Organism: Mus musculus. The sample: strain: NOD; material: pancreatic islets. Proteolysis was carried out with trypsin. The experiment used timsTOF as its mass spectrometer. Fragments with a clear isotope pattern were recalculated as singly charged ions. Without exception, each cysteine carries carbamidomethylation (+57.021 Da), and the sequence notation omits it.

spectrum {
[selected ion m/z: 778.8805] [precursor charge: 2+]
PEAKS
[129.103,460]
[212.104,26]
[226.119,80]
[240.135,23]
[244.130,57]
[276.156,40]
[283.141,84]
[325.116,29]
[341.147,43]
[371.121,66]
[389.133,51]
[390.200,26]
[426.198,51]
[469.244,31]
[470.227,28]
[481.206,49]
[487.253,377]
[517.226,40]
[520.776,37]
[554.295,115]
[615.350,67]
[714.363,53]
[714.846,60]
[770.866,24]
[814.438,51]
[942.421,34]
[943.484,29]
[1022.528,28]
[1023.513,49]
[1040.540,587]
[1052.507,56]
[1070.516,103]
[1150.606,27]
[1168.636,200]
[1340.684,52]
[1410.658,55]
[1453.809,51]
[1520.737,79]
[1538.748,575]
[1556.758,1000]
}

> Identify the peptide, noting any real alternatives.
ESGDKPEAQKPNEK
Match confidence: 99%

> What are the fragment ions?
p 1556.76 | y9 1040.54 | y1-H2O 129.10 | y4 487.25 | y10 1168.64 | internal PEAQK 554.30 | b10 1070.52 | y5 615.35 | b4-H2O 371.12 | internal DK 244.13 | b10-H2O 1052.51 | b13 1410.66 | y13 2+ 714.36 | y12 1340.68 | internal PEAQ 426.20 | b4 389.13 | y7 814.44 | y9-NH3 1023.51 | internal PNE 341.15 | b5 517.23 | y2 276.16 | y9 2+ 520.78 | b9 942.42 | y4-H2O 469.24 | y8 943.48 | y4-NH3 470.23 | y9-H2O 1022.53 | internal PN 212.10 | y3 390.20

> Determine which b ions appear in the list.
b4, b5, b9, b10 and b13.

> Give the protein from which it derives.
Hypoxia up-regulated protein 1 (Hyou1, Q9JKR6), residues 656 to 669.